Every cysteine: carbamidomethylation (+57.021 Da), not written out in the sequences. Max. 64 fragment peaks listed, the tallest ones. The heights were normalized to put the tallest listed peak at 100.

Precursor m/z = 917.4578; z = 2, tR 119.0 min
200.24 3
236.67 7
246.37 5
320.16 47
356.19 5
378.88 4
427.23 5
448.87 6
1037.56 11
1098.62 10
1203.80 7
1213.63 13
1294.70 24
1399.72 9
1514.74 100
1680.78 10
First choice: VDLATRTIEVDWDPGF - 90%
Modifications: none
Molecular formula: C83H124N20O27
Theoretical neutral mass: 1832.8945 Da
Precursor mass error: +3.6 ppm
Bond coverage: 4 of 15
Precursor neutral mass: 1832.901 Da
Stretches of unproven order: V1-V10, P14-F16
Ions assigned: {"320.16": "y3 +PGF", "1098.62": "b10", "1213.63": "b11 +D", "1399.72": "b12 +W", "1514.74": "b13 +D"}

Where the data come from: organism=Salmonella enterica subsp. enterica serovar Typhimurium str. 14028S. Conditions of this sample: strain: 14028s (NCTC 12023); genotype: wild type; material: whole cell lysate; treatment: growth temperature 20 °C; medium: LB medium. The protein sample was treated with trypsin for digestion. Measurements were performed with Q Exactive as the instrument.